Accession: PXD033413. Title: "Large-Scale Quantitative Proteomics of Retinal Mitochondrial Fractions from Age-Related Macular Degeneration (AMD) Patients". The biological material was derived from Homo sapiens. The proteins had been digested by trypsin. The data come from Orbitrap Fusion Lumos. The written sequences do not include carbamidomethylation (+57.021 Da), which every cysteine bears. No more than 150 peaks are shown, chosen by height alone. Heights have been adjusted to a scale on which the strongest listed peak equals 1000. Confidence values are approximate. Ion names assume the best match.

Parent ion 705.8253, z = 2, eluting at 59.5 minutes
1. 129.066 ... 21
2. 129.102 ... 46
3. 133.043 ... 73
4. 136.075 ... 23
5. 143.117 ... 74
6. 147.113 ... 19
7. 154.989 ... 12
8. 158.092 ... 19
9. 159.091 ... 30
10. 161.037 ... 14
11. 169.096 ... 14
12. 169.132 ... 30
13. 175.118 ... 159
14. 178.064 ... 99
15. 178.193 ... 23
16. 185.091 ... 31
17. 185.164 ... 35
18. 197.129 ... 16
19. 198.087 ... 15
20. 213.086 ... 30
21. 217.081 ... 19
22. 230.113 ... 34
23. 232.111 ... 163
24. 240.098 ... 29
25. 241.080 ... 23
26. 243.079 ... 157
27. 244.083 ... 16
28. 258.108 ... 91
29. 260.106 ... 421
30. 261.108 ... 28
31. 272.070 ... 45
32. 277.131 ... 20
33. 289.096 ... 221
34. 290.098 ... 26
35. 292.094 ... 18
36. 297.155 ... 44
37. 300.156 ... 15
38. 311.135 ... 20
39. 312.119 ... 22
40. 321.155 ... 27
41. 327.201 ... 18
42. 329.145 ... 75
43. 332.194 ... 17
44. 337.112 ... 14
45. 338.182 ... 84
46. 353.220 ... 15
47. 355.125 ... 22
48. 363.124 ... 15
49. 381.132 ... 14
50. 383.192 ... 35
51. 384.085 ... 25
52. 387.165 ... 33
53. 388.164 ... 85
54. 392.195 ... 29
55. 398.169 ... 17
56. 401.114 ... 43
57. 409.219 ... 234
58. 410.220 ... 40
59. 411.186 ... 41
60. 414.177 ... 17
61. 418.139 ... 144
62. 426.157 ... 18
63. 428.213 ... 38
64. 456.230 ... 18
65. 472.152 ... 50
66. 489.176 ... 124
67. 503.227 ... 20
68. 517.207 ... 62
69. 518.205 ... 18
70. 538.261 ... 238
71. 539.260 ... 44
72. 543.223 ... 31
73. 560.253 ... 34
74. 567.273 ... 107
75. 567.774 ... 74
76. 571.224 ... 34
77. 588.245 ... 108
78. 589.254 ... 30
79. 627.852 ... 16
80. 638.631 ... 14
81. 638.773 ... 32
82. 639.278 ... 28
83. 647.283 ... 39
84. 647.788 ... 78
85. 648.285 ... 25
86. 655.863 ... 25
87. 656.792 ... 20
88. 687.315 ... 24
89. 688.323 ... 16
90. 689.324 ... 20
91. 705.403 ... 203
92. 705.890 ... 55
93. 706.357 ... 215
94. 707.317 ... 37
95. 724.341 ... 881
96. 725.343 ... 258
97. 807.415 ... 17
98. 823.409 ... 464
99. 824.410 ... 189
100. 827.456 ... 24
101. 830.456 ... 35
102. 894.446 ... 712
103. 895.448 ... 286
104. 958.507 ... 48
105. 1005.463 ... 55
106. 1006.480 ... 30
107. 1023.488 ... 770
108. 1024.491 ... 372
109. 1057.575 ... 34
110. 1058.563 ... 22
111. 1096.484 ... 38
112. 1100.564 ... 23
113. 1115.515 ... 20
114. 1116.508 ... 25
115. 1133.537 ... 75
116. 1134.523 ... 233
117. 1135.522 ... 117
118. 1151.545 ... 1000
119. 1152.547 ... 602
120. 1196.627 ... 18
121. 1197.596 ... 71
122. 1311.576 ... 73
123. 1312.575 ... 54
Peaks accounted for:
- C(cam) immonium, 133.043
- Y immonium, 136.075
- y1-NH3, 158.092
- W immonium, 159.091
- y1, 175.118
- int(QE-CO), 230.113
- a2, 232.111
- int(QE-H2O), 240.098
- int(QE), 258.108
- b2, 260.106
- b2 isotope, 261.108
- int(CQ), 289.096
- int(CQ) isotope, 290.098
- int(EAV), 300.156
- int(QEA-H2O), 311.135
- y2-NH3, 321.155
- int(QEA), 329.145
- y2, 338.182
- int(WEA), 387.165
- b3, 388.164
- y3-NH3, 392.195
- y3, 409.219
- y3 isotope, 410.220
- int(CQE), 418.139
- int(QEAV), 428.213
- int(CQEA), 489.176
- b4, 517.207
- b4 isotope, 518.205
- y4, 538.261
- y4 isotope, 539.260
- a5, 560.253
- y9-H2O++, 567.273
- y9-H2O++ isotope, 567.774
- b5, 588.245
- y10-H2O++, 647.283
- b6, 687.315
- b6 isotope, 688.323
- y5, 724.341
- y5 isotope, 725.343
- y6, 823.409
- y6 isotope, 824.410
- y7, 894.446
- y7 isotope, 895.448
- y8, 1023.488
- y8 isotope, 1024.491
- y9-H2O, 1133.537
- y9-NH3, 1134.523
- y9-NH3 isotope, 1135.522
- y9, 1151.545
- y9 isotope, 1152.547
- y10, 1311.576
- y10 isotope, 1312.575
Best hit: VCQEAVWEAYR (very high, 99%)
PTMs: only the fixed ones
Calculated mass: 1409.6398 Da
Share of listed intensity explained: 78%
Stretches of unproven order: none